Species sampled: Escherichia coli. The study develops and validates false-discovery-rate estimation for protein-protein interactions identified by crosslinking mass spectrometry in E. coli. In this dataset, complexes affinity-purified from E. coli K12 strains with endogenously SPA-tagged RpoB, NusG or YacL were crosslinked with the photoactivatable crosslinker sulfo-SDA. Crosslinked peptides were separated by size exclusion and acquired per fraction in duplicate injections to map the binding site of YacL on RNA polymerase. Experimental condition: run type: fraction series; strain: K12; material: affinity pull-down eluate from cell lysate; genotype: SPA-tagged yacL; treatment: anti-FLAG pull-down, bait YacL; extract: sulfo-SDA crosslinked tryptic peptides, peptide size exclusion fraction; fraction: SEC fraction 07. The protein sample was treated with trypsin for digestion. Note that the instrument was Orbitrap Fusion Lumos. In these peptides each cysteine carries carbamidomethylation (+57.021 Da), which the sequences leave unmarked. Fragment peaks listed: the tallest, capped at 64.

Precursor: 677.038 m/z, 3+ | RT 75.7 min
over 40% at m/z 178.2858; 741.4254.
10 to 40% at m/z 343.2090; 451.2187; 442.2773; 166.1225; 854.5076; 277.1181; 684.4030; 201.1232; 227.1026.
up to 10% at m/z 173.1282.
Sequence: ATAAEFGIELTAIGELVPAR
Probability: 90%
Theoretical neutral mass: 2028.0892 Da
Backbone bonds with an ion: 5 of 19
Protein: Selenide, water dikinase (selD, P66794)
Position in protein: 319-338
Order not shown by the fragments: A1-A12, E15-L16, P18-R20
Fragment ions:
277.1181: internal-EF
343.2090: y3
442.2773: y4
684.4030: y6
741.4254: y7
854.5076: y8